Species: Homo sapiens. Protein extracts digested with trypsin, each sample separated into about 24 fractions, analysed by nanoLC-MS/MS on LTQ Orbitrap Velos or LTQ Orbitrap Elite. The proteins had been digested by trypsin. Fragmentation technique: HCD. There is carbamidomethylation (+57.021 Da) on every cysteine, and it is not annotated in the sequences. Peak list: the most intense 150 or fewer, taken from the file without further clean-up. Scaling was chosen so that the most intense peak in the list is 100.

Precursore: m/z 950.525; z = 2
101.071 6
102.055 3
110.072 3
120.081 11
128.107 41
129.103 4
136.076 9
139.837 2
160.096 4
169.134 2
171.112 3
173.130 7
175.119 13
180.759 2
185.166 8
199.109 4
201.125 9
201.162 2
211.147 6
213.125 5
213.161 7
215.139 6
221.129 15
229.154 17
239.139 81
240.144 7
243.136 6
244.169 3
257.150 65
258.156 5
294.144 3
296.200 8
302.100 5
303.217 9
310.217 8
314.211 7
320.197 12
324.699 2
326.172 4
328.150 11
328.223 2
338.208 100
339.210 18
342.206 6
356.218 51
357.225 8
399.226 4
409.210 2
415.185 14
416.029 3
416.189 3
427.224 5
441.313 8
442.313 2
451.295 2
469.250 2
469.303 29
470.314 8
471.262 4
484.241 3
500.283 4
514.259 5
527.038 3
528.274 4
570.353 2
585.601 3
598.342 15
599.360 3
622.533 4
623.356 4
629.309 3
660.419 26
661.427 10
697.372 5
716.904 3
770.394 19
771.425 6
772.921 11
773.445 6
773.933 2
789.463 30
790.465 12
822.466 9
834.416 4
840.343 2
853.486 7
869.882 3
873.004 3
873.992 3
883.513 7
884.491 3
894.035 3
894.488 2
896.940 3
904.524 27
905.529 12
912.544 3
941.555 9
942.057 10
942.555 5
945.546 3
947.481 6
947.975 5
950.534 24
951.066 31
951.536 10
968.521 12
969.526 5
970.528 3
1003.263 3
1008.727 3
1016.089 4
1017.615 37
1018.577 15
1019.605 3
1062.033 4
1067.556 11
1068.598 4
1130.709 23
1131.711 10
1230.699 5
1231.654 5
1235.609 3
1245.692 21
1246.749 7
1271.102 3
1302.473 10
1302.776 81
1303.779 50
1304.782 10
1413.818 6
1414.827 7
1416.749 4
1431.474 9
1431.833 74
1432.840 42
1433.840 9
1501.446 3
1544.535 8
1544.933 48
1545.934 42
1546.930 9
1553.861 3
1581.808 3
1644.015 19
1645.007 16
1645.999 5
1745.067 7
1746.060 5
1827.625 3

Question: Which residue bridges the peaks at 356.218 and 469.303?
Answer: A gap of 113.085 fits leucine or isoleucine (L/I), residue mass 113.084.

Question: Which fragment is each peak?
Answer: {"175.119": "y1", "303.217": "y2", "660.419": "y5", "789.463": "y6", "1245.692": "y10", "772.921": "y13++", "257.150": "b2", "356.218": "b3", "469.303": "b4", "598.342": "b5", "770.394": "b7", "500.283": "y8-H2O++", "239.139": "b2-H2O", "338.208": "b3-H2O", "451.295": "b4-H2O", "128.107": "a1", "229.154": "a2", "328.223": "a3", "570.353": "a5", "173.130": "internal TV-CO", "185.166": "internal VL-CO", "201.125": "internal TV", "213.161": "internal VL", "215.139": "internal LE-CO", "243.136": "internal LE", "302.100": "internal EGD", "399.226": "internal VLEG", "415.185": "internal LEGD", "102.055": "imm E", "120.081": "imm F", "240.144": "b2-H2O iso1", "258.156": "b2 iso1", "339.210": "b3-H2O iso1", "357.225": "b3 iso1", "416.189": "internal LEGD iso1", "661.427": "y5 iso1", "790.465": "y6 iso1"}

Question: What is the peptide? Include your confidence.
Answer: (+42.01)-LTVLEGDILDEPFLKR (0.99)

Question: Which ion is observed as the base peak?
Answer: Ion b3-H2O is the peak at m/z 338.208: the first 3 residues (LTV), charge 1+ after loss of water.

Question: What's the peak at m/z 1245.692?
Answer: The peak at m/z 1245.692 is assigned to y10, which represents the last 10 residues (DILDEPFLKR), charge 1+.

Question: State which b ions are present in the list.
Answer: b2, b3, b4, b5 and b7.